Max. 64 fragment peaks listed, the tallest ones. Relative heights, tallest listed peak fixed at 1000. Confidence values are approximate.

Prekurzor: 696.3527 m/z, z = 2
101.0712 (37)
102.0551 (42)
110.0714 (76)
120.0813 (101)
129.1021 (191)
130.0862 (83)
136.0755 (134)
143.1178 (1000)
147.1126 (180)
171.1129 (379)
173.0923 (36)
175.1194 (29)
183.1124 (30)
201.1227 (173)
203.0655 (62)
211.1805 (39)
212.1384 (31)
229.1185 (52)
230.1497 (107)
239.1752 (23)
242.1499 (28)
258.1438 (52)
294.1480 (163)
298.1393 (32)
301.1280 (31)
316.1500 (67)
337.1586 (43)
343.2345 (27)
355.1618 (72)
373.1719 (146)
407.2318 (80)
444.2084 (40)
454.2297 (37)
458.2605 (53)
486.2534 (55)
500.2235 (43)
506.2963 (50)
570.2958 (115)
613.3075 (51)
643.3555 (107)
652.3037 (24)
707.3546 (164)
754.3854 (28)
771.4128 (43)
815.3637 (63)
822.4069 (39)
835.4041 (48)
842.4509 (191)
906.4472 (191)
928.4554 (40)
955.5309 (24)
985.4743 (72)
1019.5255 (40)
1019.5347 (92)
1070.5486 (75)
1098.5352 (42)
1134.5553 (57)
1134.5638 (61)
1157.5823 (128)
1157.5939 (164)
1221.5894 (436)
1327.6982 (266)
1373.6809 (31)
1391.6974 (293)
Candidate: GISDLAQHYLM[Oxidation]K
Conf.: secure, 99%
Mods: oxidation on M11
Molecular formula: C61H98N16O19S
Theoretical neutral mass: 1390.6915 Da
Precursor error: -0.5 ppm
Protein's organism: Danio rerio
Residues whose order the peaks leave open: G1-I2
Peak identities:
- 101.07: imm(Q)
- 110.07: imm(H)
- 129.10: y1-H2O
- 130.09: y1-NH3
- 136.08: imm(Y)
- 143.12: a2
- 147.11: y1
- 171.11: b2
- 183.11: internal IS-H2O
- 201.12: internal IS
- 203.07: internal SD
- 229.12: internal DL
- 230.15: a3
- 258.14: b3
- 294.15: y2
- 298.14: internal ISD-H2O
- 301.13: internal HY
- 316.15: internal ISD
- 337.16: internal AQH
- 343.23: y3-CH4SO
- 355.16: b4-H2O
- 373.17: b4
- 407.23: y3
- 458.26: a5
- 486.25: b5
- 500.22: internal AQHY
- 506.30: y4-CH4SO
- 570.30: y4
- 643.36: y5-CH4SO
- 707.35: y5
- 771.41: y6-CH4SO
- 822.41: b8
- 835.40: y6
- 842.45: y7-CH4SO
- 906.45: y7
- 955.53: y8-CH4SO
- 985.47: b9
- 1019.53: y8
- 1134.56: y9
- 1157.59: y10-CH4SO
- 1221.59: y10
- 1391.70: p

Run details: Source organism: Danio rerio. The sample: material: larval heads. The peptides come from proteins digested with trypsin. The data come from Q Exactive. Charge deconvolution was applied to those fragments whose charge was readable.